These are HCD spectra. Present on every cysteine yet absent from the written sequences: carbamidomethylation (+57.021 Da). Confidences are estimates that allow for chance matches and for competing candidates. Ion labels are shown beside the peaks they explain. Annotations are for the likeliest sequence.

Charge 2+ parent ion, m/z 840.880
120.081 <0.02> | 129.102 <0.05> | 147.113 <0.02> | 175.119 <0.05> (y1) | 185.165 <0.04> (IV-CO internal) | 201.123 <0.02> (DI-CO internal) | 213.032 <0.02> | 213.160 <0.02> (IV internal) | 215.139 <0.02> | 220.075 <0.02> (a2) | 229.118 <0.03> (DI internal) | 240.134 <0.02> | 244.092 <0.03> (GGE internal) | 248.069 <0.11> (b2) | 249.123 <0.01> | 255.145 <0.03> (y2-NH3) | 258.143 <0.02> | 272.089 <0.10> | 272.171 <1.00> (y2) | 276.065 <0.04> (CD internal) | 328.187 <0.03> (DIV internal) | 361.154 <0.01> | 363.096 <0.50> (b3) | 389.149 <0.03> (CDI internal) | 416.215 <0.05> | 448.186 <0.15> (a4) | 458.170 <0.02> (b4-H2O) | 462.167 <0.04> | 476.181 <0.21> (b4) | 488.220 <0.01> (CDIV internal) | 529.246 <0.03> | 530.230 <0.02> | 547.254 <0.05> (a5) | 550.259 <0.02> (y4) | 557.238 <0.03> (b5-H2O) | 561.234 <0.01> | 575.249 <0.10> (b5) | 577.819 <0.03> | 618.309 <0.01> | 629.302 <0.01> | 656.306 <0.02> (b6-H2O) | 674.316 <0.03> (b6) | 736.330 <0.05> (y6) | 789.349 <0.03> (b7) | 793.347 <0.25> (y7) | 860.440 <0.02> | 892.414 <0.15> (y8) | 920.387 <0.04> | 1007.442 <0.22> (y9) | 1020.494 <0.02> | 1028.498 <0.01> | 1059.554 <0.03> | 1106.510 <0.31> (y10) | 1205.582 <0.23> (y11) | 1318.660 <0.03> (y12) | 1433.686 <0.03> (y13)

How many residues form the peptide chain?
Peptide length = 15 residues.

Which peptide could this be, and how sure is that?
SCDIVVDVGGEYDPR
ID confidence: confident, 99%
Other contenders: nothing close